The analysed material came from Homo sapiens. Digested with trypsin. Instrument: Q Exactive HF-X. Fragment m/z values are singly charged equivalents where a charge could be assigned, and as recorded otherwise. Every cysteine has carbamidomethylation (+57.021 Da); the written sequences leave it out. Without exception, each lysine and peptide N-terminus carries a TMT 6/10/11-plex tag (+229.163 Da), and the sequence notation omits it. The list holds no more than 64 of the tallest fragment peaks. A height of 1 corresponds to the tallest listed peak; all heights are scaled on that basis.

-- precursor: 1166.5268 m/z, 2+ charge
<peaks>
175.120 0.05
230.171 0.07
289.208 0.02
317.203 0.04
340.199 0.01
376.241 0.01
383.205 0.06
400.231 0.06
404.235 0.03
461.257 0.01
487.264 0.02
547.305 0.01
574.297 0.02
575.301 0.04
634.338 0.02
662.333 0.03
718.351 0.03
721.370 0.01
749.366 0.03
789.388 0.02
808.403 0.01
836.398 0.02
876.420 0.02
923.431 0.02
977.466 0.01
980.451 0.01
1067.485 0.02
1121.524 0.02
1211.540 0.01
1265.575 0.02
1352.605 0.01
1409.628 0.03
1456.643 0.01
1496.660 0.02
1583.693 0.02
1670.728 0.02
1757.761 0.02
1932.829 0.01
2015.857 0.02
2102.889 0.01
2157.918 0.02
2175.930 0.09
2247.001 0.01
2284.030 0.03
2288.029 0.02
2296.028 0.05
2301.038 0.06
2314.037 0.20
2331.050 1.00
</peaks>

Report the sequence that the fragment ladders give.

Precursor m/z = 1166.5268, charge = 2+, neutral mass = 2331.039 Da.

We read the y series from the C-terminus, starting from water plus a proton (19.018):
y1 175.120: +156.102 = R
y ion 400.231: +225.111 = a gap that may be P + Q (this step gives no order)
y ion 487.264: +87.033 = S
y ion 574.297: +87.033 = S
y ion 718.351: +144.054 = a gap that may be G + S (this step gives no order)
y ion 789.388: +71.037 = A
y ion 876.420: +87.032 = S
y ion 977.466: +101.046 = T
y ion 1121.524: +144.058 = a gap that may be G + S (this step gives no order)
y ion 1265.575: +144.051 = a gap that may be G + S (this step gives no order)
y ion 1352.605: +87.030 = S
y ion 1409.628: +57.023 = G
y ion 1496.660: +87.032 = S
y ion 1583.693: +87.033 = S
y ion 1670.728: +87.035 = S
y ion 1757.761: +87.033 = S
y ion 2015.857: +258.096 = possibly E + E
Last y ion to whole peptide (MH+): 316.19 = S with the terminal +229.16

From a start of one proton (1.007), the b ions read from the N-terminal end:
b1 317.203: +316.196 = S with the terminal +229.16
b2 404.235: +87.032 = S
b3 461.257: +57.022 = G
b4 575.301: +114.044 = N
b5 662.333: +87.032 = S
b6 749.366: +87.033 = S
b7 836.398: +87.032 = S
b8 923.431: +87.033 = S
b9 980.451: +57.020 = G
b10 1067.485: +87.034 = S
b12 1211.540: +144.055 = a gap that may be G + S (this step gives no order)
b ion 1456.643: +245.103 = a gap that may be M + N (this step gives no order)
b ion 1932.829: +476.186 = residues not identified by this step

So far the sequence reads SSGNSSSSGS{144.055}{144.058}TSA{144.054}SS{225.111}R, with masses in place of the unread parts.

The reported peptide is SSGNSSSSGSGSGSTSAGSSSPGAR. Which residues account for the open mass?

Gap 144.055 -> GS (144.053)
Gap 144.058 -> GS (144.053)
Gap 144.054 -> GS (144.053)
Gap 225.111 -> PGA (225.111)
The peptide's calculated mass is 2331.037 Da.

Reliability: 99%
Fragment ions: 175.12: y1 | 230.17: intact tag | 289.21: a1 | 317.20: b1 | 376.24: a2 | 383.21: y4-NH3 | 400.23: y4 | 404.24: b2 | 461.26: b3 | 487.26: y5 | 547.31: a4 | 574.30: y6 | 575.30: b4 | 634.34: a5 | 662.33: b5 | 718.35: y8 | 721.37: a6 | 749.37: b6 | 789.39: y9 | 808.40: a7 | 836.40: b7 | 876.42: y10 | 923.43: b8 | 977.47: y11 | 980.45: b9 | 1067.49: b10 | 1121.52: y13 | 1211.54: b12 | 1265.58: y15 | 1352.61: y16 | 1409.63: y17 | 1456.64: b15 | 1496.66: y18 | 1583.69: y19 | 1670.73: y20 | 1757.76: y21 | 1932.83: b21 | 2015.86: y24